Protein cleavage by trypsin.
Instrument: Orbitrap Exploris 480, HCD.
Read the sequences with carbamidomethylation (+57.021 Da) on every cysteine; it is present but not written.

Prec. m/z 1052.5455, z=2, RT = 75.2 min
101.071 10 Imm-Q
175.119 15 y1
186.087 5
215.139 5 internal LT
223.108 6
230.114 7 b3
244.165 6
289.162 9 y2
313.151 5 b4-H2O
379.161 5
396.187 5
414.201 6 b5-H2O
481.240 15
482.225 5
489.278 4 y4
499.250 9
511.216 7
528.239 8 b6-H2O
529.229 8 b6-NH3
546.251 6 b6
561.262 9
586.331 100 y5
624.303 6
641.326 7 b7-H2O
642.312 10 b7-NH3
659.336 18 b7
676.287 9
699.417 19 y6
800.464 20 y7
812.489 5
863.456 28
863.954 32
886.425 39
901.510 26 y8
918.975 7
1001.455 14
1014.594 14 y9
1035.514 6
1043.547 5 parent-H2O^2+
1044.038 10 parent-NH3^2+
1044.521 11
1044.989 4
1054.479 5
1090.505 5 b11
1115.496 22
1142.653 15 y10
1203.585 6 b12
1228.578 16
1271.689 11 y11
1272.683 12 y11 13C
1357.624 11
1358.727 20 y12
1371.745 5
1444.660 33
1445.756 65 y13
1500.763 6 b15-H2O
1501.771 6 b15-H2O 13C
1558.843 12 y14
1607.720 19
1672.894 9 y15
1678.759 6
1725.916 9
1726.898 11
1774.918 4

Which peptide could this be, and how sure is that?
- TGATTNISSEQLTTLPSINR [confident, 99%]
Probable second peptide in the scan: ELANAYSELNDPLDQEER/2 at m/z 1053.48, with b5 499.25, y4 561.26, y5 676.29, y7 886.43, y8 1001.46, y9 1115.50, y10 1228.58, y11 1357.62, y12 1444.66, y13 1607.72, y14 1678.76